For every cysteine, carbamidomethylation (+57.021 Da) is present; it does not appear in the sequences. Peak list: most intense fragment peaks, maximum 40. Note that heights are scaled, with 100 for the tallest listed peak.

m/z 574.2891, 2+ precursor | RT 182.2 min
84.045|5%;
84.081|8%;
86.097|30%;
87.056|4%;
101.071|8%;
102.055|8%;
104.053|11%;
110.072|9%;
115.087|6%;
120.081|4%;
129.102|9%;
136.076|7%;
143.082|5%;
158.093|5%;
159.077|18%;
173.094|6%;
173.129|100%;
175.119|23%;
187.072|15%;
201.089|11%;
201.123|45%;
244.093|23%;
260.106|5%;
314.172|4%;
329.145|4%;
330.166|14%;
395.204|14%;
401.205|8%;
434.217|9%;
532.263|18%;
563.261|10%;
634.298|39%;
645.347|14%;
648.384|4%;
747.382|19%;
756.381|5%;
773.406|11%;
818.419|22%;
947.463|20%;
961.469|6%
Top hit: SLEAIAEQMR, very high, 99%
PTMs: none; Elemental formula: C47H82N14O17S; Monoisotopic mass: 1146.5703 Da; Precursor error: -5.8 ppm; Cleavages seen: 7 of 9; From protein: ATP-dependent 6-phosphofructokinase (PFKP, A0ABI7YTJ9); Protein's organism: Felis catus; Precursor neutral mass: 1146.564 Da; Order taken from the database: S1-L2, Q8-M9
Labelled peaks:
ion	m/z
imm E-H2O	84.05
imm L/I	86.10
imm Q	101.07
imm E	102.06
imm M	104.05
y(1)-NH3	158.09
internal-EA-CO	173.09
a(2)	173.13
y(1)	175.12
internal-EA	201.09
b(2)	201.12
internal-QM	260.11
internal-LEA	314.17
internal-AEQ	329.15
b(3)	330.17
b(4)	401.21
y(3)	434.22
y(4)	563.26
y(5)	634.30
y(6)	747.38
y(7)	818.42
y(8)	947.46

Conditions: Biological source: Felis catus. Recorded for this sample: material: brain tissue; health: healthy. The enzyme used for digestion was trypsin. The fragmentation method was HCD, and the measurements were made on Q Exactive HF.